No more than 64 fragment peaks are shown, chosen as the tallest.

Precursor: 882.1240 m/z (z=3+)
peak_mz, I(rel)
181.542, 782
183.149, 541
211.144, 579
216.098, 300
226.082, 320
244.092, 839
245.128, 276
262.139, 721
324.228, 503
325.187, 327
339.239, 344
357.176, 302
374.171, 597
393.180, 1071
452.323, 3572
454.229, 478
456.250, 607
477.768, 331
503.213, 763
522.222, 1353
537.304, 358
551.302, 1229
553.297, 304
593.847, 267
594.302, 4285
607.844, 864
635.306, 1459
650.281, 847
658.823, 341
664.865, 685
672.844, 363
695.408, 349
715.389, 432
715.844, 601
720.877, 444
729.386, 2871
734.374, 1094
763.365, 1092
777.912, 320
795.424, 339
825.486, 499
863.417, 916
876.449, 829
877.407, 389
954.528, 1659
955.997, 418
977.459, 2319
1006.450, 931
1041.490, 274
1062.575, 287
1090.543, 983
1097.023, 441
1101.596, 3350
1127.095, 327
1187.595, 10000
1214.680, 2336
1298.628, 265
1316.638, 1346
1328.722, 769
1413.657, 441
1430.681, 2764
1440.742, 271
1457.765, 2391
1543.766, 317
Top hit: KPLIPFEEFINEPLNEVLEMDK
Chance of being right: 0.99
Formula: C122H190N26O37S
Calculated mass: 2643.3506 Da
Precursor error: -0.2 ppm
Intensity explained: 92%
Bonds covered: 16 of 21
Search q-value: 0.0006
Organism: Homo sapiens
Precursor neutral mass: 2643.350 Da
Interpreted peaks:
183.149  internal-PL-CO
211.144  internal-PL
216.098  internal-NE-CO
226.082  internal-NE-H2O
244.092  internal-NE
245.128  internal-PF
262.139  y2
324.228  internal-PLI
325.187  internal-PLN
339.239  b3
357.176  internal-INE
374.171  internal-PFE
393.180  y3
452.323  b4
454.229  internal-INEP
477.768  b8^2
503.213  internal-PFEE
522.222  y4
551.302  b9^2
553.297  internal-PLNEV
594.302  y10^2
607.844  b10^2
635.306  y5
650.281  internal-PFEEF
658.823  y11^2
664.865  b11^2
715.844  y12^2
720.877  b12-NH3^2
729.386  b12^2
734.374  y6
763.365  internal-PFEEFI
777.912  b13^2
825.486  b7
863.417  y7
876.449  prec-NH3^3
954.528  b8
955.997  b16^2
977.459  y8
1090.543  y9
1097.023  y18^2
1101.596  b9
1187.595  y10
1214.680  b10
1298.628  y11-H2O
1316.638  y11
1328.722  b11
1413.657  y12-NH3
1430.681  y12
1440.742  b12-NH3
1457.765  b12
1543.766  y13

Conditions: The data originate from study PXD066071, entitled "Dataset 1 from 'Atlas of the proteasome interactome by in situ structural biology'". The biological material was derived from Homo sapiens. The sample: treatment: in situ SDA crosslinking with UV; fraction: SEC fraction 5. Cleavage enzyme: trypsin. What were the spectra measured on? Orbitrap Eclipse.